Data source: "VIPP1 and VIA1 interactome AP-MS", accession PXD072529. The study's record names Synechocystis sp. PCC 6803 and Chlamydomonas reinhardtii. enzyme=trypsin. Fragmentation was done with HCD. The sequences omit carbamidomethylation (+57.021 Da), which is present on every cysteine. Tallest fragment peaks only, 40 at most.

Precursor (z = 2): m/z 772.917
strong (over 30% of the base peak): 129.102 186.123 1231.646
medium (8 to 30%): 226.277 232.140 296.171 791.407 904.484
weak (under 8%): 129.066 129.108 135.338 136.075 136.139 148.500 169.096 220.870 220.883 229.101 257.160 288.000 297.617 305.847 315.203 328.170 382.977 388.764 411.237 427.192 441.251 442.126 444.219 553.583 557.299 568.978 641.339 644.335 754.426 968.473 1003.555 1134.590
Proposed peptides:
1) GAGKPMVLFAIP(ox)DGR (99%)
Calculated mass: 1543.8181 Da
Share of listed intensity explained: 65%
Cleavages seen: 8 of 14
Precursor neutral mass: 1543.819 Da
Stretches of unproven order: G1-A2, G3-K4, A10-D13, G14-R15
Peaks accounted for: 232.140 is y2+ | 644.335 is y6+ | 791.407 is y7+ | 904.484 is y8+ | 1003.555 is y9+ | 1134.590 is y10+ | 1231.646 is y11+ | 129.066 is b2+ | 411.237 is b5+ | 641.339 is b7+ | 754.426 is b8+ | 296.171 is b4-H2O+ | 186.123 is internal GK | 229.101 is internal PM | 257.160 is internal AGK | 328.170 is internal PMV | 441.251 is internal PMVL